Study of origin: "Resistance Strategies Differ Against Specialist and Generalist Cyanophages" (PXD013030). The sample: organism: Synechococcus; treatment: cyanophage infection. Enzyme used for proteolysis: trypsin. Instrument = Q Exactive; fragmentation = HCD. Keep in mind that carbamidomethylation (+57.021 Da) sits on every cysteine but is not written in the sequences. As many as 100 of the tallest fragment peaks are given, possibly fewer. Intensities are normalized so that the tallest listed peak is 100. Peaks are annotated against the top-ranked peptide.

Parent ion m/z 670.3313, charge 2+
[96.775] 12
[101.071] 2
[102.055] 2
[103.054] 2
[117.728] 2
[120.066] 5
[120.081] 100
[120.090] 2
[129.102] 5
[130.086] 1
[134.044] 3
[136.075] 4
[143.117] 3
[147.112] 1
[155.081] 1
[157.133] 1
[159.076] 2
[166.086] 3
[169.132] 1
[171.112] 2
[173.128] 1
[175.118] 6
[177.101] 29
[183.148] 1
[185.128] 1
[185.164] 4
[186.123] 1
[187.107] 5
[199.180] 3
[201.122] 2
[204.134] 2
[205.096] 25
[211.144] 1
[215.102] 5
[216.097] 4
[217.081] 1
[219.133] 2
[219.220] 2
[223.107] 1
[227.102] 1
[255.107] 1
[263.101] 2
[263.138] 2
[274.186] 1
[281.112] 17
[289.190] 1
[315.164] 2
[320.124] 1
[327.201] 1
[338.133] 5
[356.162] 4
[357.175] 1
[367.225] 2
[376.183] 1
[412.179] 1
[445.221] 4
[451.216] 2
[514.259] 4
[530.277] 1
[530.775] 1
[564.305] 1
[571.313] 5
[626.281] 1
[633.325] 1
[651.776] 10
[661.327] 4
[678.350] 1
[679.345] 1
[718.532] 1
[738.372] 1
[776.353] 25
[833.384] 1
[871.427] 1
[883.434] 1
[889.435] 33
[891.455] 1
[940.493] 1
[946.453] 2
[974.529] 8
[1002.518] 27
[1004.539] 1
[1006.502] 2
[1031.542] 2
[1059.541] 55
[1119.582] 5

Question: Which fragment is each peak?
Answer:
134.044 y1
281.112 y2
338.133 y3
451.216 y4
564.305 y5
514.259 b4
661.327 b5
776.353 b6
889.435 b7
445.221 b7^2
1002.518 b8
1059.541 b9
530.277 b9^2
263.101 y2-18
320.124 y3-18
255.107 b2-17
871.427 b7-18
974.529 a8
1031.542 a9
143.117 int LG-28
171.112 int LG
177.101 int GF-28
205.096 int GF
376.183 int IFD
102.055 immonium E
120.081 immonium F
530.775 b9^2+i

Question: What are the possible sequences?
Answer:
1) DREIFDLLGFD [firm]

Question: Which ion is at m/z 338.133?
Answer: It is y3 at m/z 338.133: the last 3 residues (GFD), charge 1+.

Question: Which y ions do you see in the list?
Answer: y1, y2, y3, y4 and y5.

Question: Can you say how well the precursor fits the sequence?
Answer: Using the theoretical m/z of 670.3301, one obtains an error of +1.8 ppm.